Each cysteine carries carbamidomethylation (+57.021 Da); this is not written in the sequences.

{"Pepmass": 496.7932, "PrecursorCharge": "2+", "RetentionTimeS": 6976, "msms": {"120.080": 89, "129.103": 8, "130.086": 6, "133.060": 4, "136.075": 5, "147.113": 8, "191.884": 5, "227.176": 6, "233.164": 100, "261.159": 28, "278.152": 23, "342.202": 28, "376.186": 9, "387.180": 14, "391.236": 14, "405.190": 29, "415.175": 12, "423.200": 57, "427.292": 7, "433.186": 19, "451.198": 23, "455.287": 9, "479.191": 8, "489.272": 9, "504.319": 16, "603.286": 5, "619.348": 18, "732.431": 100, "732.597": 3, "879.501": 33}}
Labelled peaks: y1 = 147.113; y2 = 278.152; y3 = 391.236; y4 = 504.319; y5 = 619.348; y6 = 732.431; y7 = 879.501; b2 = 261.159; b4 = 489.272; y1-H2O = 129.103; y1-NH3 = 130.086; a2 = 233.164; IL internal = 227.176; LDI internal = 342.202; FLD internal = 376.186; LDIL internal = 455.287; imm. F = 120.080
ID: LFLDILMK (prob. 0.99)
Theoretical neutral mass: 991.5776 Da
Precursor error: -5.8 ppm
Intensity explained: 72%

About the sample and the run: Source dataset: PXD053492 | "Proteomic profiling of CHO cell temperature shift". The sample analysed here came from Cricetulus griseus. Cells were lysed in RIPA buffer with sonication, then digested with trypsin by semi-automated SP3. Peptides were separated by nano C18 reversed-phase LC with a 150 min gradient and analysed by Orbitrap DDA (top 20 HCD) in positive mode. Recorded for this sample: strain: CHO-K1 (monoclonal antibody producing); material: cells; medium: SFM-II; treatment: 37 °C (no shift). Protein cleavage by trypsin. Setup: Orbitrap Eclipse, HCD.